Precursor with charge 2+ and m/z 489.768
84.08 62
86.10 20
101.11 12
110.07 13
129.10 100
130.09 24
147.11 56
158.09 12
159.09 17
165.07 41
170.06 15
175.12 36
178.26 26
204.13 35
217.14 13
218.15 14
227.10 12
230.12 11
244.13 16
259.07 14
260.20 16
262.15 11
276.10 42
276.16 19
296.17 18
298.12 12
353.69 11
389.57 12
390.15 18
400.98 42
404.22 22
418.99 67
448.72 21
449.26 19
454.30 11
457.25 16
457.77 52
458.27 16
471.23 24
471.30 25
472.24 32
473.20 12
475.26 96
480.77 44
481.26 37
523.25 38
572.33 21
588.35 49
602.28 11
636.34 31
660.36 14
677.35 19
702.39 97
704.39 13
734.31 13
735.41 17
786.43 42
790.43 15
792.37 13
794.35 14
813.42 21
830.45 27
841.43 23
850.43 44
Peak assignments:
147.11,y1 +K
218.15,y2 +A
523.25,y5 +GM[Oxidation]T
636.34,y6 +L
735.41,y7 +V
850.43,y8 +D
244.13,b2 +KD
129.10,y1-H2O
130.09,y1-NH3
572.33,y6-CH4SO
786.43,y8-CH4SO
227.10,b2-NH3
101.11,a1
457.77,p-CH4SO++
481.26,p-NH3++
84.08,immonium K-NH3
86.10,immonium L/I
Best candidate: KDVLGM[Oxidation]TAK [almost certain, 99%]
PTMs: oxidation on M6
Calculated monoisotopic mass: 977.5216 Da
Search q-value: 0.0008
Order not shown by the fragments: G5-T7
Likely co-fragmented peptide: M[Oxidation]QNIAQTR (2+), giving y1 175.12, b2 276.10, y2 276.16, y3 404.22, y4 475.26, y5 588.35, y6 702.39

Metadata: Experimental condition: organism: Saccharomyces cerevisiae. Digestion: trypsin. MS/MS fragmentation: HCD.